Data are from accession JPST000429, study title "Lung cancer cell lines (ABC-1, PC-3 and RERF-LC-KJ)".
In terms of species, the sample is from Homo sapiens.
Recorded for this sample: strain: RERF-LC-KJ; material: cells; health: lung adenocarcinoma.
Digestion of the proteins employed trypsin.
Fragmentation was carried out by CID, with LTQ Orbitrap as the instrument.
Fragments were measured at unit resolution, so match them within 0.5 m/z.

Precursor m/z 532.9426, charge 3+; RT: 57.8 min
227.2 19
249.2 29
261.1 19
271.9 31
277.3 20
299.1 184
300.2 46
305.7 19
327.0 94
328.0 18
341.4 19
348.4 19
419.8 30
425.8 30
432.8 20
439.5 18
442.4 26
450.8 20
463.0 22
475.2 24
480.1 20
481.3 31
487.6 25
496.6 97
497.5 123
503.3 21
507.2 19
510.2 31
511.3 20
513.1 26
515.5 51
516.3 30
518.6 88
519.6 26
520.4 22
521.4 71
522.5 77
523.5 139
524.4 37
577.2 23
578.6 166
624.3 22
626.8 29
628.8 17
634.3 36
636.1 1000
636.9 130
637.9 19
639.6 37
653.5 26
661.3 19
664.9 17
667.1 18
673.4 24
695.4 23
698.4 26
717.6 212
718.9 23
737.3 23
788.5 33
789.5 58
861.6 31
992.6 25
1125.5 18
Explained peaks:
624.3,y(5)
695.4,y(6)
992.6,y(9)
496.6,y(9)++
578.6,y(10)++
636.1,y(11)++
717.6,y(12)++
327.0,b(2)
299.1,a(2)
Sequence: YYDYPSIAHLVQK (0.99)
Molecular formula: C76H109N17O21 | Calculated monoisotopic mass: 1595.7984 Da | Share of listed intensity explained: 49% | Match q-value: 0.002 | Protein's organism: Homo sapiens | Precursor neutral mass: 1595.806 Da | Specificity: one end was not made by the enzyme | Residues the ladder does not order: P5-I7, H9-K13